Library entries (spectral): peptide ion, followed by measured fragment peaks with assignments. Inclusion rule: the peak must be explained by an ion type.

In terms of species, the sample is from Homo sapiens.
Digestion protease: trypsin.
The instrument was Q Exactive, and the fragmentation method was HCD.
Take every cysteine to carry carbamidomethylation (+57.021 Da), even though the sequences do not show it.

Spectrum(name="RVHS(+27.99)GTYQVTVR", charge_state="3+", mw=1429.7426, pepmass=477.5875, data=[(101.071, 1537, "Imm-Q"), (110.071, 1865, "Imm-H"), (112.087, 454, "Imm-R-NH3"), (120.081, 362, "b2-NH3^2"), (131.081, 618, "internal GT-CO"), (136.076, 10000, "Imm-Y"), (157.108, 375, "y1-H2O"), (158.092, 475, "y1-NH3"), (159.076, 470, "internal GT"), (173.128, 1602, "internal VT-CO"), (175.119, 3945, "y1"), (183.113, 597, "internal VT-H2O"), (197.121, 2703, "b3^2"), (201.123, 1020, "internal VT"), (228.182, 582, "a2"), (254.635, 1102, "b4^2"), (256.176, 853, "b2"), (257.161, 744, "y2-NH3"), (274.187, 870, "y2"), (283.145, 1654, "b5^2"), (292.129, 839, "internal YQ"), (292.679, 903, "y5-H2O^2"), (324.664, 4197, "b6-H2O^2"), (333.669, 2164, "b6^2"), (358.209, 538, "y3-NH3"), (365.240, 427, "a3"), (375.235, 5444, "y3"), (393.235, 1932, "b3"), (406.196, 478, "b7-H2O^2"), (415.200, 504, "b7^2"), (456.291, 376, "y4-H2O"), (474.303, 8965, "y4"), (479.229, 1144, "b8^2"), (508.262, 287, "b4"), (537.289, 548, "a5"), (565.283, 1428, "b5"), (584.350, 859, "y5-H2O"), (585.334, 4802, "y5-NH3"), (602.361, 7456, "y5"), (638.336, 2042, "a6"), (648.320, 3181, "b6-H2O"), (666.330, 4297, "b6"), (748.399, 620, "y6-NH3"), (765.424, 3049, "y6"), (801.399, 2106, "a7"), (811.382, 580, "b7-H2O"), (829.393, 2450, "b7"), (866.471, 644, "y7"), (923.494, 516, "y8"), (929.454, 361, "a8"), (957.453, 905, "b8"), (1038.520, 649, "y9")])
Probability: 0.90

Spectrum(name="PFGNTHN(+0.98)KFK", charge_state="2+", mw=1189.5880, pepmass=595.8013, data=[(110.071, 611, "Imm-H"), (120.081, 1746, "Imm-F"), (129.102, 3496, "y1-H2O"), (130.086, 1394, "y1-NH3"), (147.112, 2476, "y1"), (205.097, 160, "internal FG"), (217.133, 10000, "a2"), (239.113, 296, "internal TH"), (244.129, 234, "internal N(+0.98)K"), (245.128, 2678, "b2"), (253.093, 598, "internal HN(+0.98)"), (276.170, 804, "y2-H2O"), (294.181, 2747, "y2"), (302.149, 953, "b3"), (354.140, 318, "internal THN(+0.98)"), (381.187, 779, "internal HN(+0.98)K"), (385.167, 154, "b7^2"), (388.197, 226, "a4"), (391.196, 250, "internal N(+0.98)KF"), (404.265, 294, "y3-H2O"), (410.177, 393, "internal GNTH"), (416.192, 670, "b4"), (422.275, 1727, "y3"), (445.229, 163, "y7^2"), (449.213, 768, "b8^2"), (464.734, 475, "y8-H2O^2"), (465.227, 235, "y8-NH3^2"), (468.182, 192, "internal NTHN(+0.98)"), (473.740, 1257, "y8^2"), (482.234, 316, "internal THN(+0.98)K"), (499.229, 425, "b5-H2O"), (513.742, 347, "b9-H2O^2"), (517.240, 195, "b5"), (519.290, 179, "y4-H2O"), (522.747, 793, "b9^2"), (528.256, 244, "internal HN(+0.98)KF"), (537.302, 1495, "y4"), (538.267, 684, "y9-H2O^2"), (547.274, 3469, "y9^2"), (586.794, 1227, "prec-H2O^2"), (636.283, 365, "b6-H2O"), (674.360, 1630, "y5"), (751.314, 221, "b7-H2O"), (752.299, 251, "b7-NH3"), (757.399, 218, "y6-H2O"), (769.324, 1779, "b7"), (775.407, 1310, "y6"), (872.427, 207, "y7-NH3"), (879.405, 156, "b8-H2O"), (880.398, 202, "b8-NH3"), (889.450, 1051, "y7"), (897.420, 1304, "b8"), (928.462, 1022, "y8-H2O"), (946.471, 8945, "y8"), (1016.492, 236, "a9"), (1026.477, 817, "b9-H2O"), (1044.487, 612, "b9"), (1075.528, 704, "y9-H2O"), (1076.519, 840, "y9-NH3"), (1093.539, 5986, "y9")])
Probability: 0.99

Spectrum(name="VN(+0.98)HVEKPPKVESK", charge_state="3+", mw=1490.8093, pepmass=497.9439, data=[(101.108, 390, "Imm-K"), (102.055, 306, "Imm-E"), (110.071, 3509, "Imm-H"), (129.102, 10000, "y1-H2O"), (130.086, 1766, "y1-NH3"), (147.113, 2158, "y1"), (187.107, 656, "a2"), (209.139, 949, "internal HV-CO"), (215.102, 497, "b2"), (216.134, 515, "y2-H2O"), (226.154, 403, "internal KP"), (234.145, 2785, "y2"), (237.134, 1134, "internal HV"), (253.093, 1531, "internal N(+0.98)H"), (323.207, 827, "internal KPP"), (334.150, 827, "b3-H2O"), (344.205, 389, "y6^2"), (345.176, 389, "y3-H2O"), (352.161, 3688, "b3"), (363.187, 328, "y3"), (383.728, 374, "y7-H2O^2"), (392.731, 2147, "y7^2"), (403.212, 625, "b7^2"), (423.234, 464, "a4"), (426.578, 2907, "y11^3"), (433.218, 303, "b4-H2O"), (451.228, 911, "b4"), (454.264, 344, "internal VEKP"), (456.778, 577, "y8^2"), (462.255, 929, "y4"), (464.920, 1714, "y12^3"), (481.204, 489, "internal N(+0.98)HVE"), (491.939, 967, "prec-H2O^3"), (494.272, 297, "internal HVEK"), (521.299, 456, "y9^2"), (551.318, 834, "internal PPKVE"), (570.833, 939, "y10^2"), (580.267, 1096, "b5"), (590.349, 588, "y5"), (620.837, 357, "b11-H2O^2"), (629.842, 312, "b11^2"), (638.350, 450, "internal PPKVES"), (639.363, 1297, "y11^2"), (669.390, 388, "y6-H2O"), (687.402, 2964, "y6"), (696.877, 790, "y12^2"), (708.366, 390, "b6"), (766.442, 610, "y7-H2O"), (784.454, 4085, "y7"), (1041.594, 601, "y9"), (1140.656, 286, "y10")])
Probability: 0.99

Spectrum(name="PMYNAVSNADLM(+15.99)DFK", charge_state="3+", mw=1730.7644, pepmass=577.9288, data=[(104.053, 472, "Imm-M"), (120.081, 2764, "Imm-F"), (129.102, 3523, "y1-H2O"), (130.086, 1309, "y1-NH3"), (136.076, 10000, "Imm-Y"), (147.112, 2668, "y1"), (158.092, 531, "internal NA-CO"), (186.087, 468, "internal NA"), (201.105, 1652, "a2"), (201.123, 2157, "internal DL-CO"), (202.082, 1226, "internal SN"), (229.100, 2452, "b2"), (229.118, 1044, "internal DL"), (250.118, 528, "internal YN-CO"), (261.124, 370, "internal LM(+15.99)"), (278.112, 892, "internal YN"), (294.180, 3127, "y2"), (349.150, 1209, "internal YNA"), (376.153, 417, "internal DLM(+15.99)"), (392.164, 2206, "b3"), (409.207, 1633, "y3"), (492.245, 1494, "y4-CH4SO"), (506.206, 3940, "b4"), (556.241, 1888, "y4"), (560.216, 2324, "b5-NH3"), (605.327, 2009, "y5-CH4SO"), (669.326, 3237, "y5"), (676.307, 932, "b6"), (720.356, 2444, "y6-CH4SO"), (784.353, 4365, "y6"), (791.388, 595, "y7-CH4SO"), (855.389, 2883, "y7"), (905.435, 555, "y8-CH4SO"), (969.429, 582, "y8"), (992.464, 2935, "y9-CH4SO"), (1039.441, 1862, "y9-NH3"), (1056.461, 2930, "y9")])
Probability: 0.99

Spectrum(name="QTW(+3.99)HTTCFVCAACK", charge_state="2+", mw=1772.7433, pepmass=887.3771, data=[(110.071, 2374, "Imm-H"), (120.081, 788, "Imm-F"), (129.102, 2565, "y1-H2O"), (130.086, 1542, "y1-NH3"), (133.043, 3217, "Imm-C(cam)"), (147.113, 2353, "y1"), (212.102, 1119, "b2-H2O"), (213.086, 713, "b2-NH3"), (230.113, 415, "b2"), (232.075, 1388, "internal CA"), (239.113, 652, "internal HT"), (289.132, 1120, "y2-H2O"), (290.116, 1049, "y2-NH3"), (303.112, 1341, "internal CAA"), (307.143, 10000, "y2"), (328.140, 786, "internal W(+3.99)H"), (378.180, 3614, "y3"), (402.176, 1467, "b3-H2O"), (420.189, 803, "b3"), (449.216, 3107, "y4"), (524.717, 741, "b8-H2O^2"), (533.723, 823, "b8^2"), (539.235, 958, "b4-H2O"), (540.216, 1334, "b4-NH3"), (557.246, 454, "b4"), (574.253, 389, "b9-H2O^2"), (609.247, 5732, "y5"), (640.277, 984, "b5-H2O"), (641.268, 1286, "b5-NH3"), (654.268, 899, "b10-H2O^2"), (654.761, 377, "b10-NH3^2"), (668.783, 1150, "y11-H2O^2"), (677.787, 1256, "y11^2"), (708.317, 2035, "y6"), (725.306, 648, "b12-H2O^2"), (741.325, 361, "b6-H2O"), (855.383, 1657, "y7"), (878.371, 5622, "prec-H2O^2"), (878.866, 7334, "prec-NH3^2"), (902.348, 1317, "b7-NH3"), (919.371, 676, "b7"), (1015.414, 2257, "y8"), (1048.428, 1211, "b8-H2O"), (1049.413, 1514, "b8-NH3"), (1066.435, 930, "b8"), (1116.459, 4950, "y9"), (1147.489, 1482, "b9-H2O"), (1148.485, 2273, "b9-NH3"), (1165.499, 1241, "b9"), (1199.497, 796, "y10-H2O"), (1217.508, 8075, "y10"), (1307.528, 381, "b10-H2O"), (1308.516, 1154, "b10-NH3"), (1325.540, 401, "b10"), (1336.563, 691, "y11-H2O"), (1354.571, 4419, "y11"), (1378.564, 373, "b11-H2O"), (1379.557, 1414, "b11-NH3"), (1449.603, 1202, "b12-H2O"), (1450.596, 1548, "b12-NH3"), (1467.615, 825, "b12")])
Probability: 0.90